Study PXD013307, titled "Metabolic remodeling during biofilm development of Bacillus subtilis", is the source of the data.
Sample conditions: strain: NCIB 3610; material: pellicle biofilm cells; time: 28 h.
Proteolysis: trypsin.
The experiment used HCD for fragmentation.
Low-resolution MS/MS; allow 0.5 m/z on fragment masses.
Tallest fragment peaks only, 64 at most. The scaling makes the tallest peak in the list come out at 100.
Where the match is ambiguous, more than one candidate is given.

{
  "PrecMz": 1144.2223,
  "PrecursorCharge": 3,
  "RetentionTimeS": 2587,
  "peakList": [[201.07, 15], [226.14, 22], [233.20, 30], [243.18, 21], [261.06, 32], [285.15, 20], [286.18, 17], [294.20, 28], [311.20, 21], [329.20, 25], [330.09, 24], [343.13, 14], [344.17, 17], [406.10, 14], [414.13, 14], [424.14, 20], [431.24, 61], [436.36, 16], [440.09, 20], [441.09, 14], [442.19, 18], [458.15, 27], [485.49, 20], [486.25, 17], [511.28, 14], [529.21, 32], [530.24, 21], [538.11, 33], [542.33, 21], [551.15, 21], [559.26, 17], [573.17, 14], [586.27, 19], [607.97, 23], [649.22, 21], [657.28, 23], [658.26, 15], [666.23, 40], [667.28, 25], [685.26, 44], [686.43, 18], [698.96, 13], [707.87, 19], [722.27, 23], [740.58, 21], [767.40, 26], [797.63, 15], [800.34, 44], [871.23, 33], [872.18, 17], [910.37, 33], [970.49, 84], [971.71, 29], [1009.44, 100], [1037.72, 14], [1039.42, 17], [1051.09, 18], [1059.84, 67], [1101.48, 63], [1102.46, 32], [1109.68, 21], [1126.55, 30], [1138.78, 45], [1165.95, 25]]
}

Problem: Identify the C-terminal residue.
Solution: Lysine, K.

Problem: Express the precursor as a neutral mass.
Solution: Computed: 3429.645 Da. Method: (m/z − 1.00728) × 3.

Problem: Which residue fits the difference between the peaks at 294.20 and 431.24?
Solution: Here the gap is 137.04, a match for histidine (H) with its residue mass of 137.06.

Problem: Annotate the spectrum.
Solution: 294.20 -> y2 +FK, 431.24 -> y3 +H, 559.26 -> y4 +Q, 722.27 -> y5 +Y, 910.37 -> y7 +GM, 1039.42 -> y8 +E, 1009.44 -> y16(2+), 1059.84 -> y17(2+) +T, 329.20 -> b3 +KAE, 458.15 -> b4 +E, 529.21 -> b5 +A, 586.27 -> b6 +G, 685.26 -> b7 +V, 343.13 -> b7(2+), 800.34 -> b8 +D, 871.23 -> b9 +A, 436.36 -> b9(2+), 970.49 -> b10 +V, 1101.48 -> b11 +M, 551.15 -> b11(2+), 607.97 -> b12(2+) +L, 707.87 -> b14(2+) +VT, 414.13 -> y3-NH3, 311.20 -> b3-H2O, 440.09 -> b4-H2O, 657.28 -> b13(2+) or a7, 686.43 -> b7 13C, 872.18 -> b9 13C, 1102.46 -> b11 13C

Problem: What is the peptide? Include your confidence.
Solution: KAEEAGVDAVMLVTPYYNKPSQEGMYQHFK
Estimated probability: 0.99

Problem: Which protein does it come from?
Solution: 4-hydroxy-tetrahydrodipicolinate synthase (dapA, Q04796), residues 92 to 121.